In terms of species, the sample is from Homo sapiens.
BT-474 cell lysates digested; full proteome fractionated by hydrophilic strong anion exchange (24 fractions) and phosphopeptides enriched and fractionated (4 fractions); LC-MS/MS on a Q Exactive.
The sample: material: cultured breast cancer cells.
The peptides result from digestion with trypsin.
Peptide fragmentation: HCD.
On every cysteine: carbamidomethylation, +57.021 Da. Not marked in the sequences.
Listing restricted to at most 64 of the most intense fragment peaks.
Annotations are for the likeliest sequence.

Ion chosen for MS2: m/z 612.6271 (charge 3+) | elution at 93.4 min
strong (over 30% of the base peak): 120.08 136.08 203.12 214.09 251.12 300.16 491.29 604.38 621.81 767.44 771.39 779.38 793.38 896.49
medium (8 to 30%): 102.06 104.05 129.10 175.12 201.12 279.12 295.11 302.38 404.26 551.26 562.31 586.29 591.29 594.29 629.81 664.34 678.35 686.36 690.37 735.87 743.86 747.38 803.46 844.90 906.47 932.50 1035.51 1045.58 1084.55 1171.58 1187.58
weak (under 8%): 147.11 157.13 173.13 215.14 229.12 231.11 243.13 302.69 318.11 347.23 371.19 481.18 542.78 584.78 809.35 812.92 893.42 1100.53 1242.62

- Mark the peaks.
  175.12: y1
404.26: y3
491.29: y4
604.38: y5
302.69: y5 2+
767.44: y6
896.49: y7
1084.55: y9
542.78: y9 2+
1171.58: y10
586.29: y10 2+
1242.62: y11
621.81: y11 2+
678.35: y12 2+
735.87: y13 2+
771.39: y14 2+
844.90: y15 2+
295.11: b2
481.18: b4
809.35: b8
231.11: b2-CH4SO
591.29: parent-CH4SO 3+
173.13: LS-CO internal
201.12: LS internal
229.12: DI internal
300.16: ADI internal
318.11: GME internal
371.19: ADIA internal
102.06: immonium E
104.05: immonium M
120.08: immonium F
136.08: immonium Y

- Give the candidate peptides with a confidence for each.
  FM[+15.9949]ADIASGMEYLSTKR 99%

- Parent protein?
  Tyrosine-protein kinase receptor UFO (AXL, P30530), residues 652 to 667.

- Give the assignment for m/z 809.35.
  The identity of the m/z 809.35 peak is b8: the first 8 residues (FMADIASG), charge 1+.

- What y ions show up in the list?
  y1, y3, y4, y5, y6, y7, y9, y10, y11, y12, y13, y14 and y15.

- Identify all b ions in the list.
  b2, b4 and b8.